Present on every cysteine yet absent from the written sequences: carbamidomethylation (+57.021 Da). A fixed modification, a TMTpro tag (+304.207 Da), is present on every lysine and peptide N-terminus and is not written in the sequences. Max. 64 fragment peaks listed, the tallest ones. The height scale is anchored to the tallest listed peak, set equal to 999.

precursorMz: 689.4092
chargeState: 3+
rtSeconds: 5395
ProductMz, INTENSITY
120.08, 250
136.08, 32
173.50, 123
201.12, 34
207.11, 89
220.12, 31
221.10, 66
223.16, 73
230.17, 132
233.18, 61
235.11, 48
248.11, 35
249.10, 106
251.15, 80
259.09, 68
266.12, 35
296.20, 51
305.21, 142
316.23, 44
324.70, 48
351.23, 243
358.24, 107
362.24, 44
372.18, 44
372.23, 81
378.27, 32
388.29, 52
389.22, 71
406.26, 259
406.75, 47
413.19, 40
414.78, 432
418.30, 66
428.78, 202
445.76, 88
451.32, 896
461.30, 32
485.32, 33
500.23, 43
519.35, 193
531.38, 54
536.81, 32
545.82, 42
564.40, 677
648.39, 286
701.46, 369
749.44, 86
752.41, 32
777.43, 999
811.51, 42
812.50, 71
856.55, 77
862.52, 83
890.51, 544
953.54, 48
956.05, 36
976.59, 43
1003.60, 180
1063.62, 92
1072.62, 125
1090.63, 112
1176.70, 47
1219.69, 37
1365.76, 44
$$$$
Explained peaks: 451.32 y1 +K | 564.40 y2 +L | 701.46 y3 +H | 351.23 y3^2+ | 976.59 y5 +FQ | 1063.62 y6 +S | 1176.70 y7 +I | 406.26 b1 +T | 519.35 b2 +I | 648.39 b3 +E | 777.43 b4 +E | 890.51 b5 +I | 1003.60 b6 +I | 1090.63 b7 +S | 1365.76 b9 +FQ | 811.51 y4-H2O | 812.50 y4-NH3 | 406.75 y4-NH3^2+ | 1072.62 b7-H2O | 1219.69 b8-H2O | 378.27 a1 | 749.44 a4 | 862.52 a5 | 201.12 int IS | 207.11 int SF-CO | 223.16 int HL-CO | 235.11 int SF | 251.15 int HL | 259.09 int EE | 266.12 int QH | 372.18 int IEE | 413.19 int FQH | 500.23 int SFQH | 120.08 Imm-F | 305.21 whole tag
Possible peptides:
1. TIEEIISFQHLK [99%]
Precursor error: -0.5 ppm | Share of listed intensity explained: 74% | Cleavages seen: 10 of 11 | Protein match: Volume-regulated anion channel subunit LRRC8D (Lrrc8d, Q5U308) | Protein positions: 672-683

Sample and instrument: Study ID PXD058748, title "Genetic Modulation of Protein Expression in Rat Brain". Organism of origin: Rattus norvegicus. Recorded for this sample: material: whole brain. The enzyme used for digestion was trypsin. The instrument in this experiment was Orbitrap Fusion; ions were fragmented by HCD.